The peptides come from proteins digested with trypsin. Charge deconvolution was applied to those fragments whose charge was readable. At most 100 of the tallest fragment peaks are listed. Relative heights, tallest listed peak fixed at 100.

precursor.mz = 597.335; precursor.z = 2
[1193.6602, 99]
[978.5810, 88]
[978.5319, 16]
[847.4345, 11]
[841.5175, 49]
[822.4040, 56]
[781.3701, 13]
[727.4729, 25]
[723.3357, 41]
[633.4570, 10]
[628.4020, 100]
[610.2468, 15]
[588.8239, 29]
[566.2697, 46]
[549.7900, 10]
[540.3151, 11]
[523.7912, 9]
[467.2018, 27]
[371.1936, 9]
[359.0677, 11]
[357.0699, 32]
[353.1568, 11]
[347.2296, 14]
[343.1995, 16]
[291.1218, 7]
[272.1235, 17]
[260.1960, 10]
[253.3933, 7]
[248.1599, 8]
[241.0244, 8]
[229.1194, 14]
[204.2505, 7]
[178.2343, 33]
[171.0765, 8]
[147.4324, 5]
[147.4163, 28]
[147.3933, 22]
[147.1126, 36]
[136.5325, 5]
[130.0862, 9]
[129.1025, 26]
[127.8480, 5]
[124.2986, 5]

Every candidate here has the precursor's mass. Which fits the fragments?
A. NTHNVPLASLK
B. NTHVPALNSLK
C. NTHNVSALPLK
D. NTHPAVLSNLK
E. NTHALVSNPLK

NTHNVPLASLK, listed as A. Ion matches (b and y): 12 for A, 8 for B, 10 for C, 6 for D and 6 for E.

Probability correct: 99%
Fragment annotation: 147.1126 (y_1), 260.1960 (y_2), 347.2296 (y_3), 628.4020 (y_6), 727.4729 (y_7), 841.5175 (y_8), 978.5810 (y_9), 540.3151 (y_10++), 353.1568 (b_3), 467.2018 (b_4), 566.2697 (b_5), 847.4345 (b_8), 129.1025 (y_1-H2O), 130.0862 (y_1-NH3), 588.8239 (p-NH3++), 1193.6602 (p)